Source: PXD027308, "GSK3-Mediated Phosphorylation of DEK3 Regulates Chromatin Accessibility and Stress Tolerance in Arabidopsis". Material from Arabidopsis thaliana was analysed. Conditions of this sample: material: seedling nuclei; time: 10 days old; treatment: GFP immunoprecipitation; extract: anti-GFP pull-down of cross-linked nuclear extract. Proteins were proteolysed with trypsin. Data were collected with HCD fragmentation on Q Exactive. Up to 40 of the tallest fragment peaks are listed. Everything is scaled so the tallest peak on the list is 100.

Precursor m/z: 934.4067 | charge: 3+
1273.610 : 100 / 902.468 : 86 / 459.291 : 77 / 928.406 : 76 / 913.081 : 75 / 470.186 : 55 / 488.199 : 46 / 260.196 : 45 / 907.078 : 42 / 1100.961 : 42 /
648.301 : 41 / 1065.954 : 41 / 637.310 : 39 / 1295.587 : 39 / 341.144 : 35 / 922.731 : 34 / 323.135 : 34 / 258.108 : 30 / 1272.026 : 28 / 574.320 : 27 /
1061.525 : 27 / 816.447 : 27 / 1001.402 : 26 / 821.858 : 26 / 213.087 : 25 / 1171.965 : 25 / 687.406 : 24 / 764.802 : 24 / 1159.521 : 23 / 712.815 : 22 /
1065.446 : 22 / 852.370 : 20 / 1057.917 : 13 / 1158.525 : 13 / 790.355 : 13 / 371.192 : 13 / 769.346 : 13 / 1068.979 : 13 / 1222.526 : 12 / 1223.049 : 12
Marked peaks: 213.087 (b2-H2O); 258.108 (int QE); 260.196 (y2); 341.144 (b3-H2O); 371.192 (int QEL); 459.291 (y4); 470.186 (b4-H2O); 488.199 (b4); 574.320 (y5); 637.310 (y11^2); 687.406 (y6); 712.815 (y12^2); 764.802 (b13^2); 816.447 (y7); 821.858 (y14^2); 913.081 (precursor-CH4SO^3); 928.406 (precursor-H2O^3); 1001.402 (y17^2); 1057.917 (b18^2); 1061.525 (y9); 1065.446 (y18^2); 1065.954 (y18^2 isotope); 1068.979 (y19-CH4SO^2); 1100.961 (y19^2); 1159.521 (b10); 1171.965 (b20^2); 1273.610 (y11)
Proposed sequence: ETQELAKDEDM(+15.99)AEPDNMEIDAQIK, carrying a sodium ion in place of a proton (+21.982 Da) at an undetermined site (good)
Measured neutral mass: 2800.198 Da